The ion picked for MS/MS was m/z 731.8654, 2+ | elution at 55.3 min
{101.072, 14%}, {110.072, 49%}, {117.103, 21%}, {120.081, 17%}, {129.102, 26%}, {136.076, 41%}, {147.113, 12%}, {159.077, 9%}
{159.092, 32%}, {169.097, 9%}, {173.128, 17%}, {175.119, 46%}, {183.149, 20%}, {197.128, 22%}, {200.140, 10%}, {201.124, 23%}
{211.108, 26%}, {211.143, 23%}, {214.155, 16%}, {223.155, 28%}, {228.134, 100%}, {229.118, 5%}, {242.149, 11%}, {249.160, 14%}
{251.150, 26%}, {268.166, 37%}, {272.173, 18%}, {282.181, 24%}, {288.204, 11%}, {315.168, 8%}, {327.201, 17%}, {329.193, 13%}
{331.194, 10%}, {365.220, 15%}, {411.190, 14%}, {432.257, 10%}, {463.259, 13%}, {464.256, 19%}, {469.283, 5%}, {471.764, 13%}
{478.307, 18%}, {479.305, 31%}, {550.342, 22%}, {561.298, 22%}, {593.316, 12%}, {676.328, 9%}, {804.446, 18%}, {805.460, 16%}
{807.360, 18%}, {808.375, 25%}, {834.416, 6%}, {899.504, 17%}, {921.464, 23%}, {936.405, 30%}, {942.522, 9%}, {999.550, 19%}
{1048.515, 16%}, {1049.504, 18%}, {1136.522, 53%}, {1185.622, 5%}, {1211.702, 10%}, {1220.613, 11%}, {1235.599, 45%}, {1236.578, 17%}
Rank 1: VQVSIEMDSGEIR (99%)
Mods: none
Elemental formula: C60H103N17O23S
Precursor error: +2.0 ppm
Cleavages seen: 9 of 12
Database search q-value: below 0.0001
Source protein: Glutamate dehydrogenase (gdhA, Q1D013)
Taxon: Myxococcus xanthus
Observed mass: 1461.716 Da
Fragment ions:
101.07,immonium Q
175.12,y1
200.14,a2
211.11,b2-17
228.13,b2
288.20,y2
315.17,int. QVS
327.20,b3
561.30,y5
676.33,y6
807.36,y7
936.41,y8
1049.50,y9
1136.52,y10
1235.60,y11

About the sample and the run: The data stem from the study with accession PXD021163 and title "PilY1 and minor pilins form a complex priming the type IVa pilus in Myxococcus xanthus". Material from Myxococcus xanthus DK 1622 was analysed. Enzyme used for proteolysis: trypsin. The experiment used Q Exactive as its mass spectrometer.